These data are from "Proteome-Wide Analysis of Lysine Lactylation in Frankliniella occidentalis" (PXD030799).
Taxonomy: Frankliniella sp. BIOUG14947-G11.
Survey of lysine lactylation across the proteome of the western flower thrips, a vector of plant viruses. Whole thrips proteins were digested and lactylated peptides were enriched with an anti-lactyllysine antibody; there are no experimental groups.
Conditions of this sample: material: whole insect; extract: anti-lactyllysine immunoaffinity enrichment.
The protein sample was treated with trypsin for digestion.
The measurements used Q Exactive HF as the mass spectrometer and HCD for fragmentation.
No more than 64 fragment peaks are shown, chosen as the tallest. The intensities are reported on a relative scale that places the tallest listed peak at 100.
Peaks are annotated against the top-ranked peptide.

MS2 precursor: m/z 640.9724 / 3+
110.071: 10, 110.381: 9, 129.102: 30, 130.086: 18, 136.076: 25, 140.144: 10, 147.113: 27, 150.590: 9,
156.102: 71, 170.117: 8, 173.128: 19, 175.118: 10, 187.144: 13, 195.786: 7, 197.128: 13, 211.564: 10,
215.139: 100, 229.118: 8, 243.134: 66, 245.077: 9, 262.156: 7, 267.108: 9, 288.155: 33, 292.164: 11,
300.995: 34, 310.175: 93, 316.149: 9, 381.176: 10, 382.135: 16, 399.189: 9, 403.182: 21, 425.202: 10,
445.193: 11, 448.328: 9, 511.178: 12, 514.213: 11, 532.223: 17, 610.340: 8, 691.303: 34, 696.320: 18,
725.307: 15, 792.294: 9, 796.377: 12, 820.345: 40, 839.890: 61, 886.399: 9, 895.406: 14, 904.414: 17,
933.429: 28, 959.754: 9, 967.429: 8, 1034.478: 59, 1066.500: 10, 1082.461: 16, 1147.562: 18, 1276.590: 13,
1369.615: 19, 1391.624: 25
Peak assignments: y1 (147.113), y2 (310.175), y3 (425.202), y5 (691.303), y6 (820.345), y7 (933.429), y8 (1034.478), y9 (1147.562), y11 (1391.624), y11++ (696.320), y12++ (796.377), y13++ (839.890), y14++ (904.414), b2 (243.134), y1-H2O (129.102), y1-NH3 (130.086), y2-H2O (292.164), y14-H2O++ (895.406), a2 (215.139), int DE (245.077), int EH (267.108), int SK[Lactyl] (288.155), int K[Lactyl]D (316.149), int HED (382.135), int SK[Lactyl]D (403.182), int K[Lactyl]DE (445.193), int EHED (511.178), int ESK[Lactyl]D (532.223), imm H (110.071), imm Y (136.076)
Putative peptide: IESK[Lactyl]DELTIEHEDYK
Probability: 0.90
Next best: none in contention
Modifications: lactylation on K4
Formula: C83H129N19O33
Calculated mass: 1919.9000 Da
Cleavages seen: 12 of 14
From protein: Twitchin isoform X2 (LOC113201767, A0A9C6X3R7)
Order not shown by the fragments: D5-E6, H11-E12